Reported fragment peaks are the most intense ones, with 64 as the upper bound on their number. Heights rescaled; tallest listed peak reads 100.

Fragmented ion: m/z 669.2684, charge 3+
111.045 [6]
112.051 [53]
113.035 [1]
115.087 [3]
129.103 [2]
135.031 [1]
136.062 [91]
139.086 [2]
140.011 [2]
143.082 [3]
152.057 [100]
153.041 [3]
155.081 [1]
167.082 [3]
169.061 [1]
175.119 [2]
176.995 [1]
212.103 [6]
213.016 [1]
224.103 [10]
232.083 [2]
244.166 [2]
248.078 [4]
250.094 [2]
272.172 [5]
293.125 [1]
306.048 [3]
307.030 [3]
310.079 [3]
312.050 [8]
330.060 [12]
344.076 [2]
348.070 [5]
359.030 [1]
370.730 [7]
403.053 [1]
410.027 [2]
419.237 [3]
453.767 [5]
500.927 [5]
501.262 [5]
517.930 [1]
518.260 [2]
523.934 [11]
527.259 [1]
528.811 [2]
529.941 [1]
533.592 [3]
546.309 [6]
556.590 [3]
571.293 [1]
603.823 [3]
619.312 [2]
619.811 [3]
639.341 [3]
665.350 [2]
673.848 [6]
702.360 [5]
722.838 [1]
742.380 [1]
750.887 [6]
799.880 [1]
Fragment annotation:
y1+	175.119
y2+	272.172
y6++	370.730
b2+	143.082
b3+	310.079
y8-H3PO4++	453.767
y10-H3PO4++	546.309
y11-H3PO4++	603.823
y12-H3PO4++	639.341
y13-H3PO4++	722.838
y15-H3PO4++	799.880
b3-H3PO4+	212.103
a2+	115.087
Best match: AAS(+79.97)PGS(+79.97)ADNAPS(+79.97)PSKRPR
Reliability: 0.85
Molecular formula: C72H123N26O35P3
Monoisotopic mass: 2004.7857 Da
Matched intensity: 11%
Cleavages seen: 5 of 17
Source protein: SOM1 protein (NCU05791, V5IKI4)
Protein's organism: Neurospora crassa

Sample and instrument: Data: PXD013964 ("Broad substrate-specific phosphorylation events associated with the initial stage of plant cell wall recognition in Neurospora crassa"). Species: Neurospora crassa. Recorded for this sample: strain: FGSC 2489; genotype: wild type; medium: Vogel's salts, pre-grown on 2% sucrose; treatment: D-galacturonic acid + L-rhamnose; dose: 1 mM each; time: 2 minute; extract: IMAC phosphopeptide enrichment. The protease here was trypsin. MS used: Q Exactive.